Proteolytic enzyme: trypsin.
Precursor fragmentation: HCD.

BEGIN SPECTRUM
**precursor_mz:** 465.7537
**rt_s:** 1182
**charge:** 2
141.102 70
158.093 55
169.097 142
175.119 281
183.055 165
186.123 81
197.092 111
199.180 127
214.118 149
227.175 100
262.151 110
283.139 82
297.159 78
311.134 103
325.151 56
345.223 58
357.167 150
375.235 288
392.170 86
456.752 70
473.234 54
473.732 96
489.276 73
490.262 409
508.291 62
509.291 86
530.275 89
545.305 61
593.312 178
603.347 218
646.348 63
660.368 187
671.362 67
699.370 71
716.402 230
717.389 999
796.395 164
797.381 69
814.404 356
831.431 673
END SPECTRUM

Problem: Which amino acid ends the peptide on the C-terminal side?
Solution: It is arginine (R).

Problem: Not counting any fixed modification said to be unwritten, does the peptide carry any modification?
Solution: Yes, list deamidation on N6.

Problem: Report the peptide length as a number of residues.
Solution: Residues: 9.

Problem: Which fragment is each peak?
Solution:
mz,ion
175.119,y1
262.151,y2
375.235,y3
490.262,y4
603.347,y5
660.368,y6
717.389,y7
831.431,y8
214.118,b2
158.093,y1-NH3
473.234,y4-NH3
814.404,y8-NH3
197.092,b2-NH3
311.134,b4-NH3
186.123,a2
456.752,prec-H2O++

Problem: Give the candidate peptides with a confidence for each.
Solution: VNGGLN[Deamidated]LSR
Match confidence: 99%

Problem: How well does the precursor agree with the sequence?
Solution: Referenced to the computed m/z of 465.7538, the error is -0.2 ppm.

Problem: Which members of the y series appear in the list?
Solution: y1, y2, y3, y4, y5, y6, y7 and y8.

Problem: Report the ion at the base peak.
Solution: m/z 717.389: y7, the last 7 residues (GGLNLSR), charge 1+.